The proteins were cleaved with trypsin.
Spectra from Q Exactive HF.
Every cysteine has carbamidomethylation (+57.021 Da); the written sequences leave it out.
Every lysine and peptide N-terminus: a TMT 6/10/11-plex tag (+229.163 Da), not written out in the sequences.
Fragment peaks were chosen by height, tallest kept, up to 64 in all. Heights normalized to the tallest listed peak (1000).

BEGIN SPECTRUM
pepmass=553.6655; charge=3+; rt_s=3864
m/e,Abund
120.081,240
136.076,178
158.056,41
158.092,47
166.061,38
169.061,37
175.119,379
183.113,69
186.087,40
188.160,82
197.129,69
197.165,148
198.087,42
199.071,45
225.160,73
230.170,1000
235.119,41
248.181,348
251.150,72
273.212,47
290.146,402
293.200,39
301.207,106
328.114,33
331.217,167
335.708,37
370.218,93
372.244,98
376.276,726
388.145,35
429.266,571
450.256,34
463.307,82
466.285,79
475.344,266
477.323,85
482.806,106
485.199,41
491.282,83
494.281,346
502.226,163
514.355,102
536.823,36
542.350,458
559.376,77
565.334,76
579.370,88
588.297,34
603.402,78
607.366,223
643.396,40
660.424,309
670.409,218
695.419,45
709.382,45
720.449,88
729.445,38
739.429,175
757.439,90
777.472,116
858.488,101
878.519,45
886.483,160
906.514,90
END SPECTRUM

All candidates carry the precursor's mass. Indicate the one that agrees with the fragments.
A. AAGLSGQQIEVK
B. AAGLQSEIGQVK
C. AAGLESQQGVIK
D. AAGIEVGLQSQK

Answer B: AAGLQSEIGQVK. Matches among the b and y ions: 6 for A, 11 for B, 6 for C and 5 for D.

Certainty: 99%
Peaks accounted for:
mz,ion
376.276,y1
475.344,y2
603.402,y3
660.424,y4
301.207,b1
372.244,b2
429.266,b3
542.350,b4
670.409,b5
757.439,b6
886.483,b7
643.396,y4-NH3
739.429,b6-H2O
273.212,a1
514.355,a4
729.445,a6
858.488,a7
230.170,tag ion
Looks chimeric with: TYIIGELHPDDR (3+, m/z 553.30): y1 175.119, y2 290.146, b2 494.281, y4 502.226, b3 607.366, b4 720.449, b5 777.472, b6 906.514